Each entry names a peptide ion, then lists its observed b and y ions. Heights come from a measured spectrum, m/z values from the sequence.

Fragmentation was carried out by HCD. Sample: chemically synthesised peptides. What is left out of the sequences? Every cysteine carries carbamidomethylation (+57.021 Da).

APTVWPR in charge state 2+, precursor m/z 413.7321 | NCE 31
169.097/238 "b2"
175.119/149 "y1"
270.145/70 "b3"
272.172/229 "y2"
378.214/638 "y6^2"
458.251/567 "y3"
557.319/527 "y4"
658.367/999 "y5"
755.420/113 "y6"

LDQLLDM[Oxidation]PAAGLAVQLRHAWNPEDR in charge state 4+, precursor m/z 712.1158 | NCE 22
175.119/48 "y1"
229.118/171 "b2"
290.146/39 "y2"
357.177/581 "b3"
470.261/353 "b4"
507.595/17 "y12^3"
531.274/15 "y13^3"
583.345/229 "b5"
587.976/43 "y15^3"
611.655/24 "y16^3"
630.284/16 "y5"
635.334/13 "y17^3"
647.326/22 "y10^2"
667.685/468 "y18^3"
677.367/27 "b19^3"
698.372/97 "b6"
711.355/59 "y11^2"
716.697/260 "y19^3"
755.039/880 "y20^3"
760.889/69 "y12^2"
792.734/999 "y21^3"
796.408/127 "y13^2"
816.363/21 "y6"
830.429/496 "y22^3"
845.407/105 "b7"
852.772/21 "b23^3"
873.115/99 "y23^3"
881.461/173 "y15^2"
911.457/95 "y24^3"
916.979/181 "y16^2"
952.498/23 "y17^2"
1001.024/244 "y18^2"
1141.556/16 "b11"

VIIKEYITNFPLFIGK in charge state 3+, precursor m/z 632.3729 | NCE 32
147.113/125 "y1"
204.134/121 "y2"
213.160/169 "b2"
317.218/92 "y3"
326.244/24 "b3"
337.715/121 "y6^2"
454.339/12 "b4"
464.287/115 "y4"
480.792/13 "b8^2"
537.813/16 "b9^2"
575.337/674 "y10^2"
577.371/64 "y5"
583.381/31 "b5"
611.348/42 "b10^2"
674.424/999 "y6"
721.390/15 "y12^2"
746.445/118 "b6"
785.437/21 "y13^2"
821.492/100 "y7"
841.979/27 "y14^2"
859.529/65 "b7"
935.535/57 "y8"
960.576/18 "b8"
1036.583/49 "y9"
1074.619/41 "b9"
1441.773/12 "y12"